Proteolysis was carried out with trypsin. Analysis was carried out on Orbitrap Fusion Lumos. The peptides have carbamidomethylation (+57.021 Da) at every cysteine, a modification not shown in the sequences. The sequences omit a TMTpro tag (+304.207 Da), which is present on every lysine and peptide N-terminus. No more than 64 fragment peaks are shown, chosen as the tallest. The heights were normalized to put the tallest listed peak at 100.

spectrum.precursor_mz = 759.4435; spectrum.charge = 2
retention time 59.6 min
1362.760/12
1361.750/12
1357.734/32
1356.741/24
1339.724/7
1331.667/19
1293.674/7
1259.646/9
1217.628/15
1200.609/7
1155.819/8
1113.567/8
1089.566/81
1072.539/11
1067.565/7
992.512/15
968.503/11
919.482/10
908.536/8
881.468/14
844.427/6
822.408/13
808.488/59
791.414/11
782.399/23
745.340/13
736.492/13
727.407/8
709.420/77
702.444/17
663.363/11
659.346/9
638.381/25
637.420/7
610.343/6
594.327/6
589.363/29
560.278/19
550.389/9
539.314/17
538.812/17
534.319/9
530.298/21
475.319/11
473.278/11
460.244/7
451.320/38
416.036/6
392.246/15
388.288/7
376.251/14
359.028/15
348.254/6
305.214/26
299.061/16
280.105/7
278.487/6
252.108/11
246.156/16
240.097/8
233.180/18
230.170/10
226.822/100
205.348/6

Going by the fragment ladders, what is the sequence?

The precursor sits at m/z 759.4435 with charge 2+, so the neutral mass is 1516.872 Da.

Take water plus a proton (19.018) as the start and read the y series from the C-terminus:
y1 451.320: +432.302 = K(+304.21)
y2 550.389: +99.069 = V
y3 637.420: +87.031 = S
y4 736.492: +99.072 = V
y6 908.536: +172.044 = maybe D + G; order not shown
Remainder from the last y ion to MH+: 609.34 = a stretch that the mass alone does not identify

Take a proton (1.007) as the start and read the b series from the N-terminus:
b1 392.246: +391.239 = S with the terminal +304.21
b2 539.314: +147.068 = F
b(n) 782.399: +243.085 = maybe D + Q, or E + N, or G + W; order not shown
b(n) 881.468: +99.069 = V
b(n) 968.503: +87.035 = S
b(n) 1067.565: +99.062 = V
MH+ - H2O - last b ion: 432.30 = K(+304.21)

Joining the ladders at b 539.314 and y 908.536: 71.04 = A

Combined: SFA[172.044 Da]VSVK. These steps give only the mass of each gap.

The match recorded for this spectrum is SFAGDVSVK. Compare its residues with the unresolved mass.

GD accounts for the 172.044 gap (calc. 172.048).
The whole peptide comes to 1516.875 Da, against 1516.872 measured.

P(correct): 99%
Annotation: y1+ (451.320) | y2+ (550.389) | y3+ (637.420) | y4+ (736.492) | y6+ (908.536) | b1+ (392.246) | b2+ (539.314) | b5+ (782.399) | b6+ (881.468) | b7+ (968.503) | b8+ (1067.565) | intact tag (305.214)